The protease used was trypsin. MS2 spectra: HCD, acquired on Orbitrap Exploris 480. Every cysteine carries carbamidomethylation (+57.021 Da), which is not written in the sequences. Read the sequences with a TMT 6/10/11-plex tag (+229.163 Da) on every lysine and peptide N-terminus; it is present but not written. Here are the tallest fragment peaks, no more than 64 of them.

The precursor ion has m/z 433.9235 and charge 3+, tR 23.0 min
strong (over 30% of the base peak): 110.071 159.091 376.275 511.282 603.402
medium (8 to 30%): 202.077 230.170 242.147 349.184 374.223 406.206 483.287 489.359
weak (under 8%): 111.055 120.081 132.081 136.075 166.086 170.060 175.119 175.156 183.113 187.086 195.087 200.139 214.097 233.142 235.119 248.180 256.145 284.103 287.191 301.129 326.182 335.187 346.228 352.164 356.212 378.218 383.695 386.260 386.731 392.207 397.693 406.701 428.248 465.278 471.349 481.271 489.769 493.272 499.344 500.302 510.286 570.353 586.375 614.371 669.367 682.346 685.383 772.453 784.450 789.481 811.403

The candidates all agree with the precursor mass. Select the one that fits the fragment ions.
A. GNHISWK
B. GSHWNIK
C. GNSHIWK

Answer: B
Matches (b and y ions) = 2 for A, 11 for B and 2 for C.

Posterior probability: 0.99
Peaks accounted for: 159.09 is immonium W; 511.28 is b3; 376.28 is y1; 603.40 is y3; 110.07 is immonium H; 483.29 is a3; 230.17 is tag ion; 489.36 is y2; 374.22 is b2; 406.21 is b5++; 349.18 is b4++; 256.15 is b3++; 428.25 is prec-NH3+++; 346.23 is a2; 586.38 is y3-NH3; 493.27 is b3-H2O; 789.48 is y4; 287.19 is b1; 301.13 is int. WN; 356.21 is b2-H2O; 772.45 is y4-NH3; 397.69 is b5-NH3++; 811.40 is b5; 386.73 is y4-NH3++; 471.35 is y2-H2O